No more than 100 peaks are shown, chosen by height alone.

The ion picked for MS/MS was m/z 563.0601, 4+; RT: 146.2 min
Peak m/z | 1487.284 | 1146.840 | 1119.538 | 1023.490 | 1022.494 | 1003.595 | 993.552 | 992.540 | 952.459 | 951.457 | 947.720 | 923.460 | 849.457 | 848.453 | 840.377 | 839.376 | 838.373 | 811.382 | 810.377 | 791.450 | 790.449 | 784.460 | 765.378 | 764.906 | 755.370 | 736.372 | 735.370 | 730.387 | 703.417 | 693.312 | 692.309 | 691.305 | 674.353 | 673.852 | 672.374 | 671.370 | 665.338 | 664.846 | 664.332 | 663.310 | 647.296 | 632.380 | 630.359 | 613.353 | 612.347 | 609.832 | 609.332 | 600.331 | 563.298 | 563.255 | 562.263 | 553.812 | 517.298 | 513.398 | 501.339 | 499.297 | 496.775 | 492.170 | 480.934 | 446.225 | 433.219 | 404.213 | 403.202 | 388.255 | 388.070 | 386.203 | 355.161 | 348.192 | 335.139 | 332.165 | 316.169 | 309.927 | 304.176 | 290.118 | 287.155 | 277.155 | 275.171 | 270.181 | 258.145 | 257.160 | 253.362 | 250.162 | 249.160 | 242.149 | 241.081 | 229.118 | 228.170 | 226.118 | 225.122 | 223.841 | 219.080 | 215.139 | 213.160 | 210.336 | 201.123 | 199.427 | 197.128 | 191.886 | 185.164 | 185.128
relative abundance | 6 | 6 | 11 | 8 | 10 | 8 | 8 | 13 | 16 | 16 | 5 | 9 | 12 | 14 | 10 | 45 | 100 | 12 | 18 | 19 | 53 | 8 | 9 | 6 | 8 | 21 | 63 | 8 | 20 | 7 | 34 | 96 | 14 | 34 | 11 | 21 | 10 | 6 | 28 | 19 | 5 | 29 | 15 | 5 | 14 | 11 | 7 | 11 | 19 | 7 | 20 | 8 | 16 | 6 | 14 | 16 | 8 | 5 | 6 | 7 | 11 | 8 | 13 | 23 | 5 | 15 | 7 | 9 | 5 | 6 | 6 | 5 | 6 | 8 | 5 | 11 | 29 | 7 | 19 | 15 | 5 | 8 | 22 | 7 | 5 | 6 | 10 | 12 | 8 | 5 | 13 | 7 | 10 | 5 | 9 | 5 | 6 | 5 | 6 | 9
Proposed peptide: VKIGDKTYSPQEISAMILQK [secure]
Modified residues: none
Molecular formula: C100H169N25O31S
Precursor error: -1.1 ppm
Backbone bonds with an ion: 10 of 19
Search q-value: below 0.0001
Protein: Chaperone protein DnaK (dnaK, Q8KEP3)
Location: 100-119
Observed mass: 2248.211 Da
Residues the ladder does not order: V1-K2, I3-S9, P10-Q11, Q19-K20
Peak labels: 228.170: b2 | 257.160: y2-H2O | 258.145: y2-NH3 | 275.171: y2 | 290.118: internal-SAM | 316.169: internal-AMI | 355.161: internal-PQE | 388.255: y3 | 403.202: internal-ISAM | 496.775: b9++ | 501.339: y4 | 609.332: b11++ | 609.832: b11++ isotope | 632.380: y5 | 664.846: b12-H2O++ | 673.852: b12++ | 674.353: b12++ isotope | 703.417: y6 | 730.387: b13++ | 764.906: b14-H2O++ | 790.449: y7 | 791.450: y7 isotope | 992.540: b9 | 993.552: b9 isotope
Probable co-eluting peptide: RFEEEFLAM[Oxidation]LEQK, 3+, precursor 562.61. Ions: 304.176: b2 | 404.213: y3 | 433.219: b3 | 517.298: y4 | 562.263: b4 | 664.332: y5 | 691.305: b5 | 735.370: y6 | 838.373: b6 | 848.453: y7 | 951.457: b7 | 1022.494: b8

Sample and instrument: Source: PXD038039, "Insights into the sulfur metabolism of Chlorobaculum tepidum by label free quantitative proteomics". Organism(s): Chlorobaculum tepidum TLS. Conditions of this sample: material: whole cell lysate; time: 40 hours post incubation. Proteins were digested with trypsin. Precursors were fragmented using HCD.